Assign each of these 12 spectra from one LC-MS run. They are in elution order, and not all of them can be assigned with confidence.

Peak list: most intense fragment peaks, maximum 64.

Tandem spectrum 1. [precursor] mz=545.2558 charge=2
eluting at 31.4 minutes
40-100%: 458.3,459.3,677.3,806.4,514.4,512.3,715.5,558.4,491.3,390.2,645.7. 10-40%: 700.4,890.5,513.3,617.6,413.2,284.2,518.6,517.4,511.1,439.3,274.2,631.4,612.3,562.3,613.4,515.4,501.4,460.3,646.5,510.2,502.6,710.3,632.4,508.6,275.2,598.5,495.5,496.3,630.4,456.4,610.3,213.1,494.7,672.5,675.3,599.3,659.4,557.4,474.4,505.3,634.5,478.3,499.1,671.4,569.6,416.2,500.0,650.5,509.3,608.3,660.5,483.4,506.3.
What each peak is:
m/z 390.2: y3 +NEK
m/z 491.3: y4 +T
m/z 562.3: y5 +A
m/z 677.3: y6 +D
m/z 806.4: y7 +E
m/z 439.3: y8 2+ +A
m/z 213.1: b2 +[Formyl]-LA
m/z 284.2: b3 +A
m/z 413.2: b4 +E
m/z 700.4: b7 +DAT
m/z 659.4: y6-H2O
m/z 510.2: b5-H2O
Best candidate: [Formyl]-LAAEDATNEK
P(correct): 85%
Molecular formula: C44H72N12O20; Error: -1.4 ppm

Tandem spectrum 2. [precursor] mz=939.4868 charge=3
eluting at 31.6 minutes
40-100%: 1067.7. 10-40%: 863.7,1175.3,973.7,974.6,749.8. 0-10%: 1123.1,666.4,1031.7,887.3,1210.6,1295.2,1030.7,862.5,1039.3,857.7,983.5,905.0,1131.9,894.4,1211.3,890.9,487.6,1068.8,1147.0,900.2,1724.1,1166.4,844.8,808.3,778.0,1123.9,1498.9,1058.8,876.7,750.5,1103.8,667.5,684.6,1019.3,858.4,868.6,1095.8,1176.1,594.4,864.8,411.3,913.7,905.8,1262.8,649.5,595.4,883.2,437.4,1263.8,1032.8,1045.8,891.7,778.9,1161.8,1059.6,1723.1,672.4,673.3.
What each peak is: -
Best candidate: no confident match

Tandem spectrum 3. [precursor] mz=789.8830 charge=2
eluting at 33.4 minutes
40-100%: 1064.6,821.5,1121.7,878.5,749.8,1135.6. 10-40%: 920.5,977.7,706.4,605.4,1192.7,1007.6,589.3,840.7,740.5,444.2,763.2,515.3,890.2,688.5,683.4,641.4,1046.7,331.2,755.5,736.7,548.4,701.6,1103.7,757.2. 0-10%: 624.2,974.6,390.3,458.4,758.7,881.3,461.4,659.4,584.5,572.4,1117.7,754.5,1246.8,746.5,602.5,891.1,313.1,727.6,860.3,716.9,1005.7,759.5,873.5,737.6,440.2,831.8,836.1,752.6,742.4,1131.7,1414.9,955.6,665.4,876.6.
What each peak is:
m/z 390.3: y4
m/z 461.4: y5 +A
m/z 548.4: y6 +S
m/z 605.4: y7 +G
m/z 706.4: y8 +T
m/z 821.5: y9 +D
m/z 920.5: y10 +V
m/z 1007.6: y11 +S
m/z 1064.6: y12 +G
m/z 1135.6: y13 +A
m/z 754.5: y16 2+ +SD[Carbamidomethyl]L
m/z 331.2: b3 +ASD[Carbamidomethyl]
m/z 444.2: b4 +L
m/z 515.3: b5 +A
m/z 572.4: b6 +G
m/z 659.4: b7 +S
m/z 873.5: b9 +VD
m/z 974.6: b10 +T
m/z 1246.8: b14
m/z 688.5: y8-H2O
m/z 1117.7: y13-H2O
m/z 313.1: b3-H2O
m/z 641.4: b7-H2O
m/z 740.5: b8-H2O
Best candidate: ASD[Carbamidomethyl]LAGSVDTGSAGSVK
P(correct): 35%
Runners-up: [Carbamidomethyl]-ASDLAGSVDTGSAGSVK (confidence 35%)
Localization is not certain.

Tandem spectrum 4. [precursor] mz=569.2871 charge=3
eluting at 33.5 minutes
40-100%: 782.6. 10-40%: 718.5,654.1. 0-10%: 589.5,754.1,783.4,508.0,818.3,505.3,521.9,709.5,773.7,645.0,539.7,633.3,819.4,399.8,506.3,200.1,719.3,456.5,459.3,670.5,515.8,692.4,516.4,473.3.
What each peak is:
m/z 508.0: y8 2+
m/z 589.5: y9 2+ +Y
m/z 654.1: y10 2+ +E
m/z 718.5: y11 2+ +E
m/z 754.1: y12 2+ +A
m/z 782.6: y13 2+ +G
m/z 818.3: y14 2+ +A
Best candidate: AAGAEEYAQQEVVK[Carbamidomethyl]R
P(correct): 65%
Runners-up: AAGAEEYAQQE[Carbamidomethyl]VVKR (confidence 5%)
Localization is not certain.

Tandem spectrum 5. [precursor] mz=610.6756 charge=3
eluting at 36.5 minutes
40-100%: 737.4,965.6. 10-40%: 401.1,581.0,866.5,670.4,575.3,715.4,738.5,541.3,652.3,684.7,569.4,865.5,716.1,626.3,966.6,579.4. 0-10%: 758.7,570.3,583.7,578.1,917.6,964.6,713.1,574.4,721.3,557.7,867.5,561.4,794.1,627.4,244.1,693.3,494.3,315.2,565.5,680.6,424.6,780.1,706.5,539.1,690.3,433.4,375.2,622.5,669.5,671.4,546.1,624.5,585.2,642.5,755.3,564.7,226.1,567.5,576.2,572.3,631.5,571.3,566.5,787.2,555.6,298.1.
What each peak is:
m/z 244.1: y2 +PK
m/z 315.2: y3 +A
m/z 541.3: y5 +PE
m/z 737.4: y7 +PV
m/z 865.5: y8 +K
m/z 433.4: y8 2+
m/z 964.6: y9 +V
m/z 581.0: y11 2+ +PV
m/z 631.5: y12 2+ +T
m/z 715.4: y14 2+ +PA
m/z 401.1: b3 +[Formyl]-RTD
m/z 569.4: b5 +PA
m/z 670.4: b6 +T
m/z 866.5: b8 +PV
m/z 965.6: b9 +V
m/z 758.7: b14 2+
m/z 794.1: b15 2+ +A
m/z 652.3: b6-H2O
m/z 671.4: b6 isotope
m/z 738.5: y7 isotope
m/z 867.5: b8 isotope
m/z 966.6: b9 isotope
Best candidate: [Formyl]-RTDPATPVVKPVPEAPK
P(correct): 70%
Runners-up: RT[Formyl]DPATPVVKPVPEAPK (confidence 10%)
Localization is not certain.

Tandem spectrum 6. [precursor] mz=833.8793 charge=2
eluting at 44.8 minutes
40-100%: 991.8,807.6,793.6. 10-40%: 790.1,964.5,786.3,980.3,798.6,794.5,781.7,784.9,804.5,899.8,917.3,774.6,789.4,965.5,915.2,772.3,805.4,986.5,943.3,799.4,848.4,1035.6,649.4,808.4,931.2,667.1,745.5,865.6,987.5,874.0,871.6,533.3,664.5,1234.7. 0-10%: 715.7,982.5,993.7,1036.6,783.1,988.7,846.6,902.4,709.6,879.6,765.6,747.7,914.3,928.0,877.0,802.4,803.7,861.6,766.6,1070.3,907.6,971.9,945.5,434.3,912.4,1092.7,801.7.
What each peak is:
m/z 434.3: y4
m/z 533.3: y5 +V
m/z 804.5: y8 +GDV
m/z 1035.6: b11
m/z 902.4: b10-H2O
m/z 1036.6: b11 isotope
Best candidate: [Formyl]-SGDNSSSSLGDVVTGTR
P(correct): 35%

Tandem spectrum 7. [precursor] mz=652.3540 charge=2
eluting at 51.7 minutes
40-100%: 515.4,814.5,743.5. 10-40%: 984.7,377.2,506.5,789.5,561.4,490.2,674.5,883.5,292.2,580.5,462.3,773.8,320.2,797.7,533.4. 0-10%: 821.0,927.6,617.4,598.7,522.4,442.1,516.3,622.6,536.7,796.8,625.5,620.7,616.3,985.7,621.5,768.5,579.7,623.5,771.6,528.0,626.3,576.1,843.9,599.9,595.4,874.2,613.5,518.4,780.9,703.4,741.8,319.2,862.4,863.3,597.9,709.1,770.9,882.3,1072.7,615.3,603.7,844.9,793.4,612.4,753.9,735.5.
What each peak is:
m/z 319.2: y3 +SGR
m/z 515.4: y5 +PV
m/z 743.5: y7 +LD
m/z 814.5: y8 +A
m/z 927.6: y9 +L
m/z 984.7: y10 +G
m/z 320.2: b2 +K[Formyl]Y
m/z 377.2: b3 +G
m/z 490.2: b4 +L
m/z 561.4: b5 +A
m/z 674.5: b6 +L
m/z 789.5: b7 +D
m/z 1072.7: b10 +PVS
m/z 612.4: y6-H2O
m/z 292.2: a2
m/z 462.3: a4
m/z 533.4: a5
m/z 516.3: y5 isotope
Best candidate: K[Formyl]YGLALDPVSGR
P(correct): 70%
Runners-up: [Formyl]-KYGLALDPVSGR (confidence 15%)
Localization is not certain.
Protein match: Protein bassoon (Bsn, O88737); Protein positions: 1698-1709

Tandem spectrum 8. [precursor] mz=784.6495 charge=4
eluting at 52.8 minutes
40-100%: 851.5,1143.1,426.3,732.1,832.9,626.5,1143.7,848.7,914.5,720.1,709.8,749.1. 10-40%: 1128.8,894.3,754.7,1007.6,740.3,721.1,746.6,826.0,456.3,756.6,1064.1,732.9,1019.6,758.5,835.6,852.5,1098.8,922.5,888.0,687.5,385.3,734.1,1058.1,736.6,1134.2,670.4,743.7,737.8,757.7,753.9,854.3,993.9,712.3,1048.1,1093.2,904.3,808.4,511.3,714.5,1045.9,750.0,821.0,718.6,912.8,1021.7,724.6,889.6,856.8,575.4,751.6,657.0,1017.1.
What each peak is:
m/z 385.3: y3 +PLR
m/z 456.3: y4 +A
m/z 626.5: y6 +GL
m/z 754.7: y7 +Q
m/z 851.5: y8 +P
m/z 426.3: y8 2+
m/z 848.7: y17 2+
m/z 912.8: y18 2+ +Q
m/z 1058.1: y20 2+ +QY
m/z 914.5: y27 3+
m/z 1021.7: b11
m/z 511.3: b11 2+
m/z 575.4: b12 2+ +Q
m/z 657.0: b13 2+ +Y
m/z 1007.6: b20 2+
m/z 1064.1: b21 2+ +L
m/z 709.8: b21 3+
m/z 1143.1: b23 2+ +SA
m/z 894.3: b27 3+
m/z 1134.2: b23-H2O 2+
m/z 922.5: y9 or b10
m/z 1098.8: b22-H2O 2+ or y21-H2O 2+
m/z 852.5: y8 isotope
Best candidate: H[Carbamidomethyl]GSGSGGPDLVQYQPQHGPGLSAPQGLAPLR
P(correct): 40%
Runners-up: [Carbamidomethyl]-HGSGSGGPDLVQYQPQHGPGLSAPQGLAPLR (confidence 25%)
Localization is not certain.

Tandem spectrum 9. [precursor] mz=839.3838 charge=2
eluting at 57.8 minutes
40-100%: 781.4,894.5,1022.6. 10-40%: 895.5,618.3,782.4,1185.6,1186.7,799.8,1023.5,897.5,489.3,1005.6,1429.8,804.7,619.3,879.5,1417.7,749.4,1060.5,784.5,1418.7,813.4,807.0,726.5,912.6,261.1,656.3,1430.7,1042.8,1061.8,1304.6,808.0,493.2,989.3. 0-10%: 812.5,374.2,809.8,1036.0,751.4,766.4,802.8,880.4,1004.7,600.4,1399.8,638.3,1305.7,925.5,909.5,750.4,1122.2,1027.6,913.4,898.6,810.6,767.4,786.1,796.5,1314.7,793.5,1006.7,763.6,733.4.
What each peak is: -
Best candidate: no peptide assigned

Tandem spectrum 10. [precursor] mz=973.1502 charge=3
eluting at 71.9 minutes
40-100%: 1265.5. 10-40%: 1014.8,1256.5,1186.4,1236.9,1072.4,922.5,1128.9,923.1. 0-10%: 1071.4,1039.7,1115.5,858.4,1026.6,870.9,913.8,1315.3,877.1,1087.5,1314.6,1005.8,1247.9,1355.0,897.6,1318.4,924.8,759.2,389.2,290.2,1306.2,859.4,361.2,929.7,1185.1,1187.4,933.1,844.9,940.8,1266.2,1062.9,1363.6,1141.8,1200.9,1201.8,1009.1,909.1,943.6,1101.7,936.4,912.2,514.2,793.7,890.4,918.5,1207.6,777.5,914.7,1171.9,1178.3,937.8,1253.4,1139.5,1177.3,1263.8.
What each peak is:
m/z 1087.5: y9
m/z 922.5: y16 2+
m/z 1014.8: y18 2+ +AI
m/z 1071.4: y19 2+ +I
m/z 1128.9: y20 2+ +D
m/z 1186.4: y21 2+ +D
m/z 1236.9: y22 2+ +T
m/z 1265.5: y23 2+ +G
m/z 290.2: b2 +[Formyl]-FN
m/z 389.2: b3 +V
m/z 890.4: b8
m/z 361.2: a3
m/z 1256.5: y23-H2O 2+ or y23-NH3 2+
Best candidate: [Formyl]-FNVGTDDIAIEESNAIINDGKYHVVR
P(correct): 35%

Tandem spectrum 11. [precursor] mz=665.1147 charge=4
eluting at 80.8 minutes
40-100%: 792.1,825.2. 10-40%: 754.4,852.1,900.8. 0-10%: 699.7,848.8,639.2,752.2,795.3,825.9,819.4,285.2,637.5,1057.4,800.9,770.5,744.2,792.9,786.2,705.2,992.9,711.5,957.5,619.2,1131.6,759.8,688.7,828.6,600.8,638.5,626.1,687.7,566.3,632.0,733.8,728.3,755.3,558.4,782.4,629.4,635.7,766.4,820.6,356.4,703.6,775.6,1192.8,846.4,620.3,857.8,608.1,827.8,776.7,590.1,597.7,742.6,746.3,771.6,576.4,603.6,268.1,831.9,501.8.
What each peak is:
m/z 711.5: y6
m/z 744.2: y12 2+
m/z 992.9: y17 2+
m/z 754.4: y19 3+ +FE
m/z 792.1: y20 3+ +L
m/z 825.2: y21 3+ +V
m/z 285.2: b3 +NAV
m/z 728.3: b7-NH3
m/z 900.8: y15 2+ or b16-H2O 2+
Best candidate: NAVLFEAISLIIH[Carbamidomethyl]HDSEPNLLVR
P(correct): 25%
Runners-up: NAVLFEAISLIIHH[Carbamidomethyl]DSEPNLLVR (confidence 20%); NAVLFEAISLIIHHDSE[Carbamidomethyl]PNLLVR (confidence 10%); NAVLFEAISLIIHHD[Carbamidomethyl]SEPNLLVR (confidence 5%)
Localization is not certain.

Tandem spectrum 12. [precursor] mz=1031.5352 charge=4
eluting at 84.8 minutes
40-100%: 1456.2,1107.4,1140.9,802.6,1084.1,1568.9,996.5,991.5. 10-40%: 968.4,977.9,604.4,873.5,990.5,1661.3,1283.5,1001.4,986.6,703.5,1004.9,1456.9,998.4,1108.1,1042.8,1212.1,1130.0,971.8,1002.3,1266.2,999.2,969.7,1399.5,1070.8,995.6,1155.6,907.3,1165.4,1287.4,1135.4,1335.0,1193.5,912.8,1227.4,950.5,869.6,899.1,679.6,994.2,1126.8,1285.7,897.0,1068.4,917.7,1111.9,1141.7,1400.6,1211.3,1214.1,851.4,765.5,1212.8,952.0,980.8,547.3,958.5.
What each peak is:
m/z 547.3: y6
m/z 604.4: y7 +G
m/z 703.5: y8 +V
m/z 802.6: y9 +V
m/z 873.5: y10 +A
m/z 986.6: y11 +I
m/z 991.5: y20 2+
m/z 869.6: b8
m/z 968.4: b9 +V
m/z 907.3: b16 2+
m/z 1042.8: b19 2+ +SAI
m/z 1135.4: b21 2+ +GQ
m/z 1285.7: b24 2+ +N[Deamidated]AD
m/z 1456.2: b27 2+ +LDL
m/z 1568.9: b29 2+ +PQ
m/z 1661.3: b31 2+ +IA
m/z 969.7: y11-NH3
m/z 950.5: b9-H2O or b17 2+
m/z 1155.6: y24 2+ or y34 3+
Best candidate: GMEDLIPLVNRLQDAFSAIGQN[Deamidated]ADLDLPQIAVVGGQSAGK selected as M+1
P(correct): 55%
Runners-up: GMEDLIPLVNRLQDAFSAIGQ[Deamidated]NADLDLPQIAVVGGQSAGK selected as M+1 (confidence 15%); GMEDLIPLVN[Deamidated]RLQDAFSAIGQNADLDLPQIAVVGGQSAGK selected as M+1 (confidence 10%)

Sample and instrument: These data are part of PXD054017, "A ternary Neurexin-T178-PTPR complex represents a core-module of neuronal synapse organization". Species listed for the study: Mus musculus and Rattus norvegicus. Experimental condition: material: brain membrane fraction; treatment: affinity purification with anti-RTN4R; method: Orbitrap Elite, CID top10. Protein digestion was performed with trypsin. MS2 resolution: low (0.5 m/z tolerance).